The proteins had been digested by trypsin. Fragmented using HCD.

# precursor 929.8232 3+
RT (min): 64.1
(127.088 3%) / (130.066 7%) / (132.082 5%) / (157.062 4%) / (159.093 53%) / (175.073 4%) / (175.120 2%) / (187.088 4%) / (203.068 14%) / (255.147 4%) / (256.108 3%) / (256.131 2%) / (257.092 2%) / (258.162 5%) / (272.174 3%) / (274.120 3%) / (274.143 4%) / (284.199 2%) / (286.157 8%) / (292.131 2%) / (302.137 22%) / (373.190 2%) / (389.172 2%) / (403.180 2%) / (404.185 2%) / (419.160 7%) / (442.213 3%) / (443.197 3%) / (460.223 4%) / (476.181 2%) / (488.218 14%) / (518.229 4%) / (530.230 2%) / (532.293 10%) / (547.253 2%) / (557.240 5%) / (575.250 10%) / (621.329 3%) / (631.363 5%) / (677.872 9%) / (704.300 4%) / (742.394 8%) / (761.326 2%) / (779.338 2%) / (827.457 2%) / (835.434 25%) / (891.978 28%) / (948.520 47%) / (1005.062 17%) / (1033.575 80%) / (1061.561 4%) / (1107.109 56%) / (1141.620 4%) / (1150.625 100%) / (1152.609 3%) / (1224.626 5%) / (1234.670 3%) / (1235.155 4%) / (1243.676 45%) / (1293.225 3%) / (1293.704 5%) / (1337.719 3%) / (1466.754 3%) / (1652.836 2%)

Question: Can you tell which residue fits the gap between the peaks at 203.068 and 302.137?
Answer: The peaks are 99.069 apart, matching valine (V) with residue mass 99.068.

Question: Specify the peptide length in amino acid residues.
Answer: 23 residues long.

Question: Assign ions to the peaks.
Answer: 1150.625 is y19++, 1033.575 is y17++, 1107.109 is y18++, 159.093 is W immonium, 948.520 is y15++, 1243.676 is y20++, 891.978 is y14++, 835.434 is y13++, 302.137 is b3, 1005.062 is y16++, 203.068 is b2, 488.218 is b4, 532.293 is y4, 575.250 is b5, 677.872 is y11++, 286.157 is int VW, 742.394 is y12++, 258.162 is int VW-CO, 1224.626 is y10-NH3, 631.363 is y5, 557.240 is b5-H2O, 460.223 is a4, 175.073 is a2, 255.147 is y2-NH3, 1061.561 is y9-NH3, 1141.620 is y19-H2O++, 1235.155 is y20-NH3++, 274.143 is a3, 272.174 is y2, 274.120 is int WS, 1466.754 is y12-NH3, 621.329 is y10++, 1234.670 is y20-H2O++, 256.108 is int WS-H2O, 1337.719 is y11-NH3, 779.338 is b7, 547.253 is a5, 1652.836 is y13-NH3, 373.190 is int VWS, 292.131 is int SFG, 827.457 is y7-NH3, 284.199 is int GIL, 761.326 is b7-H2O, 175.120 is y1

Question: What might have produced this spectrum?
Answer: SDVWSFGILLWEIYSFGRVPYPR
Certainty: 99%

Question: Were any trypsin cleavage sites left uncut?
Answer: The peptide has 1, after R18.

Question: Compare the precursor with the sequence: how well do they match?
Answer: Computed m/z 929.8146, giving +9.2 ppm error.

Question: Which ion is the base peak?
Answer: The ion y19++ accounts for m/z 1150.625: the last 19 residues (SFGILLWEIYSFGRVPYPR), charge 2+.